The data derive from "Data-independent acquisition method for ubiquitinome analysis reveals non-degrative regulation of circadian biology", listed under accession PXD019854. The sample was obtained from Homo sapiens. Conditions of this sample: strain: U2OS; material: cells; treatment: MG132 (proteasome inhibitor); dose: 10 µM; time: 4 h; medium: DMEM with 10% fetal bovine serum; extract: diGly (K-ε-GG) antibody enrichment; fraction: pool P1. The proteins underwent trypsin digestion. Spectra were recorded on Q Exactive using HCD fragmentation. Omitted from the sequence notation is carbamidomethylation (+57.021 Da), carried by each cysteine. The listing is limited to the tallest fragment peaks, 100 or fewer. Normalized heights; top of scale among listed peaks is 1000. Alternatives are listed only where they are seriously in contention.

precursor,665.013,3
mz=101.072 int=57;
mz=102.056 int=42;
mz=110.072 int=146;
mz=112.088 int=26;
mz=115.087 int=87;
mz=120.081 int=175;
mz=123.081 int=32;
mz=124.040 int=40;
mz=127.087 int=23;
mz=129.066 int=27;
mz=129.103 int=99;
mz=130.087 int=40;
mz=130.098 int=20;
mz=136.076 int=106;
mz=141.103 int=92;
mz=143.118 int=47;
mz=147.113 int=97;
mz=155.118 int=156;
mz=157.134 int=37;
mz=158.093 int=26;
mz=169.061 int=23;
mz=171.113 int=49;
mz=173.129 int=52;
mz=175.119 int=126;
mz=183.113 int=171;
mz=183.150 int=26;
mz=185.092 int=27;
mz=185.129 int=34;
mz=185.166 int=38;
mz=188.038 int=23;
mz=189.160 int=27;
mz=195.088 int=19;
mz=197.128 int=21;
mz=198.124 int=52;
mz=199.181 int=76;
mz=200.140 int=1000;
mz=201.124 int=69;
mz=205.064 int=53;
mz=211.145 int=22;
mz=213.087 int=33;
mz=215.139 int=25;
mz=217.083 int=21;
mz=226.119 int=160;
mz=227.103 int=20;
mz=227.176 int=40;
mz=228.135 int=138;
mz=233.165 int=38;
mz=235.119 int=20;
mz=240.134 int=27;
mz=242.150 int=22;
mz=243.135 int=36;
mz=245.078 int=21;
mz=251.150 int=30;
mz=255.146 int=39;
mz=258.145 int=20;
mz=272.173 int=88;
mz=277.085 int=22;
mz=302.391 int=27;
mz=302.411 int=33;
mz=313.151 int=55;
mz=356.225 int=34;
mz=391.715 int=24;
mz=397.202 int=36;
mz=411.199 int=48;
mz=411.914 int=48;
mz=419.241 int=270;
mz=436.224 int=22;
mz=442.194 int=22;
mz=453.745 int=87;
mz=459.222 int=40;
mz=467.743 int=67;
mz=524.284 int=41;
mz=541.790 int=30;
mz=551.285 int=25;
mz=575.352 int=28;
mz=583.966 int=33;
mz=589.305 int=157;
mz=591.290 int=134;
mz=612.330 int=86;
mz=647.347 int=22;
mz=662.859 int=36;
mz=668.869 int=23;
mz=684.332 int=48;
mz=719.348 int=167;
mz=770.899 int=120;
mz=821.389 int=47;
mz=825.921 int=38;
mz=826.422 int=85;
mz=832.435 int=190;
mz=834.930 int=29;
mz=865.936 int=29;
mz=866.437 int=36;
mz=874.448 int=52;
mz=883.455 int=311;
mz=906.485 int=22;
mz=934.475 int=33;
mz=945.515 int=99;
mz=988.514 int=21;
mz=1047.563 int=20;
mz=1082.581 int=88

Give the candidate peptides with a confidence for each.
NIPQSEK[GG]HLLQGDFPR
How sure: 99%
Not ruled out: none in contention

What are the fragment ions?
a2: 200.140
y14++: 883.455
y3: 419.241
y7: 832.435
imm(F): 120.081
y6: 719.348
PQ internal: 226.119
y14+++: 589.305
imm(H): 110.072
b2: 228.135
y5: 591.290
y1: 175.119
y12++: 770.899
y8: 945.515
y2: 272.173
y9: 1082.581
y13-NH3++: 826.422
LL-CO internal: 199.181
imm(Q): 101.072
PQS internal: 313.151
y14-H2O++: 874.448
PQ-CO internal: 198.124
PQSEK[GG] internal: 684.332
PQSEK[GG]H internal: 821.389
imm(E): 102.056
LL internal: 227.176
SEK[GG] internal: 459.222
y2-NH3: 255.146
y13-H2O++: 825.921
y10++: 662.859
y9++: 541.790
HL internal: 251.150
y13++: 834.930
imm(R-NH3): 112.088
IP-CO internal: 183.150
y1-NH3: 158.093
PQSE internal: 442.194
LQ internal: 242.150
IP internal: 211.145
b4-NH3: 436.224
SE internal: 217.083